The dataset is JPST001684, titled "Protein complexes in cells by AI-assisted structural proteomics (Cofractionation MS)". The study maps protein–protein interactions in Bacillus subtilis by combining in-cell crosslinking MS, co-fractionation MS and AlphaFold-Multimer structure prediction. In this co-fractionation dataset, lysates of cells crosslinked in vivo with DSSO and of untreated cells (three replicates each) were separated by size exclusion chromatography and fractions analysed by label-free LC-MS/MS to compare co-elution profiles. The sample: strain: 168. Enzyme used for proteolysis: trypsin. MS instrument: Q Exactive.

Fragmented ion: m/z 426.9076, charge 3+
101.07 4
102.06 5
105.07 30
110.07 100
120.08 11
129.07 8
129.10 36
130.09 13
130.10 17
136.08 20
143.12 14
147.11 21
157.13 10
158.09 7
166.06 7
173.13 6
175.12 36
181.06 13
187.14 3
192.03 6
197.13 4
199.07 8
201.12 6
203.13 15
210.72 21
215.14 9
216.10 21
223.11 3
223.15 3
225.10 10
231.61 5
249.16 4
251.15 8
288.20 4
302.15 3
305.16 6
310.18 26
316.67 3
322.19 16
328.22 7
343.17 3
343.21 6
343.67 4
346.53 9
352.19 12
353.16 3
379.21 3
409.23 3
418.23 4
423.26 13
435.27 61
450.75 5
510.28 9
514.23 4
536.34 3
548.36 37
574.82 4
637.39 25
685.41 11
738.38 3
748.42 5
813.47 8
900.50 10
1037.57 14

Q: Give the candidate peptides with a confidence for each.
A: AGIHSQHLLFR [99%]

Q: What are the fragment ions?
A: 101.07 is a2+, 110.07 is H immonium, 120.08 is F immonium, 129.07 is b2+, 158.09 is y1-NH3+, 175.12 is y1+, 216.10 is int. SQ, 223.15 is int. IH-CO, 225.10 is int. HS, 251.15 is int. IH, 305.16 is y2-NH3+, 322.19 is y2+, 343.21 is y5++, 346.53 is y8+++, 353.16 is int. HSQ, 379.21 is b4+, 435.27 is y3+, 450.75 is y7++, 510.28 is y8-H2O++, 548.36 is y4+, 685.41 is y5+, 813.47 is y6+, 900.50 is y7+, 1037.57 is y8+